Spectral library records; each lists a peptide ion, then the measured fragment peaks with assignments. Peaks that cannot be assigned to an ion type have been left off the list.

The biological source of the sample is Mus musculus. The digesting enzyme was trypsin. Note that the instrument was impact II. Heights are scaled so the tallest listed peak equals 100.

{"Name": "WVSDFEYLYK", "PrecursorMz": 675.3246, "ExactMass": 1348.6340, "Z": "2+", "peak_list": [[159.092,7,"immonium W"],[258.161,100,"a2"],[277.121,5,"internal FE"],[286.155,16,"b2"],[310.174,28,"y2"],[392.146,7,"internal DFE"],[423.261,12,"y3"],[479.179,18,"internal SDFE"],[586.323,16,"y4"],[715.368,5,"y5"],[862.439,17,"y6"],[977.451,9,"y7"],[1064.495,99,"y8"],[1145.545,4,"y9-H2O"],[1163.559,11,"y9"]]}
Confidence: 0.99